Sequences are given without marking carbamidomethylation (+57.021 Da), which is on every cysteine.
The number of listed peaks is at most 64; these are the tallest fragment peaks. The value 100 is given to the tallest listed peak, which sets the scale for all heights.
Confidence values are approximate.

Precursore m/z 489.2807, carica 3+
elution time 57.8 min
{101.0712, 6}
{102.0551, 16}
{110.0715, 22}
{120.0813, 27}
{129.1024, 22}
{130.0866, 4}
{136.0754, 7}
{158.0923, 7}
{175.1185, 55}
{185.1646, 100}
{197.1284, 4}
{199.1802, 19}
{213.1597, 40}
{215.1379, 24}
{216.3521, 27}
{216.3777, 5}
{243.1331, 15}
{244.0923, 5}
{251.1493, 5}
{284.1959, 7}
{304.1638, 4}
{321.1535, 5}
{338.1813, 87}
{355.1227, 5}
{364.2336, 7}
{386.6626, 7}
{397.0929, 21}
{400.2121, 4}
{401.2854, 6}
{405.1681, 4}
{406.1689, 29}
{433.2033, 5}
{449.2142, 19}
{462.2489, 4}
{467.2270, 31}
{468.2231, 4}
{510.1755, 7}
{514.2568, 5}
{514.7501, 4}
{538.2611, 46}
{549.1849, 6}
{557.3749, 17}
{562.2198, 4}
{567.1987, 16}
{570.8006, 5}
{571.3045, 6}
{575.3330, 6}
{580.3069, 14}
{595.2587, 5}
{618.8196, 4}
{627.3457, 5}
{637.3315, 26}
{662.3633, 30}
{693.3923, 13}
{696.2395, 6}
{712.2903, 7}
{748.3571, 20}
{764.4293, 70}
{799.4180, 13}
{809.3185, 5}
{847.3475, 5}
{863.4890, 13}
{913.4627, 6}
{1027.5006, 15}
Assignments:
185.1646	a(2)
338.1813	internal HSL
175.1185	y(1)
213.1597	b(2)
662.3633	y(6)
110.0715	imm. H
1027.5006	y(9)
799.4180	y(7)
158.0923	y(1)-17
913.4627	y(8)
571.3045	y(10)(2+) isotope
575.3330	y(5)
570.8006	y(10)(2+)
514.2568	y(9)(2+)
627.3457	y(11)(2+)
400.2121	y(7)(2+)
618.8196	y(11)-17(2+)
462.2489	y(4)
Leading candidate: LVLINNHSLGMVR
Probability correct: 99%
PTMs: none
Molecular formula: C64H112N20O17S
Calculated monoisotopic mass: 1464.8235 Da
Bonds covered: 9 of 12
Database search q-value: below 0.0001
Precursor neutral mass: 1464.820 Da
Order not fixed by the main ion series: L1-V2, G10-V12

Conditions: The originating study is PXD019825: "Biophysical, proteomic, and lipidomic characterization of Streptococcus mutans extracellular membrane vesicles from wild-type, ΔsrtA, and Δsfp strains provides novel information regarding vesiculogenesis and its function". This sample is of Streptococcus mutans serotype C origin. Sample details: material: cytoplasmic membrane; medium: Terleckyj defined medium; genotype: sfp deletion. The proteins underwent trypsin digestion. Instrument | Q Exactive HF.